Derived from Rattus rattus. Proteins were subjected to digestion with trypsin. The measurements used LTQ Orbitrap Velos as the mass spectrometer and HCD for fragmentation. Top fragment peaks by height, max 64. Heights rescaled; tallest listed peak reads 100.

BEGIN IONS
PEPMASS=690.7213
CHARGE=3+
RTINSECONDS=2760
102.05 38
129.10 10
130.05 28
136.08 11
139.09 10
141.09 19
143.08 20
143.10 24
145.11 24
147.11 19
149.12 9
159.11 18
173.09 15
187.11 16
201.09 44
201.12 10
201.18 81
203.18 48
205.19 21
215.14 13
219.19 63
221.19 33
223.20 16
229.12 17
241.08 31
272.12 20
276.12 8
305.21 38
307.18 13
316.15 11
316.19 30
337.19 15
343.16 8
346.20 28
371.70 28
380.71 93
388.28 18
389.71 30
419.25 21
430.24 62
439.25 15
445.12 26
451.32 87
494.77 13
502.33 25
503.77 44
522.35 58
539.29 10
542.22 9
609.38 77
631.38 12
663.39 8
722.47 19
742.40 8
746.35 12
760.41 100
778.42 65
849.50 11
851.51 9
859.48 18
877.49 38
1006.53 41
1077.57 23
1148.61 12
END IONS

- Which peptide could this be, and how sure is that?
  [Acetyl]-SEK[iTRAQ8plex]SVEAAAELSAK[iTRAQ8plex] 99%

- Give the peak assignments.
  a1 (102.05) | b1 (130.05) | AA internal (143.08) | SV-CO internal (159.11) | EA-CO internal (173.09) | SV internal (187.11) | EA internal (201.09) | LS internal (201.12) | VE internal (229.12) | b2-H2O (241.08) | EAA internal (272.12) | whole tag (305.21) | SVE internal (316.15) | b3-H2O++ (337.19) | EAAA internal (343.16) | b3++ (346.20) | b4-H2O++ (380.71) | b4++ (389.71) | b5-H2O++ (430.24) | b5++ (439.25) | y1 (451.32) | b6-H2O++ (494.77) | b6++ (503.77) | y2 (522.35) | b7++ (539.29) | y3 (609.38) | a3 (663.39) | y4 (722.47) | b4-H2O (760.41) | b4 (778.42) | a5 (849.50) | y5 (851.51) | b5-H2O (859.48) | b5 (877.49) | b6 (1006.53) | b7 (1077.57) | b8 (1148.61)

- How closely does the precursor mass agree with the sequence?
  Calc. m/z 690.7228, error -2.2 ppm.

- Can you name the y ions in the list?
  y1, y2, y3, y4 and y5.

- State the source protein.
  Parathymosin (Ptms, P04550, Rattus norvegicus), residues 2 to 15.

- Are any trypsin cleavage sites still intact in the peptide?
  Uncut after K3; total 1.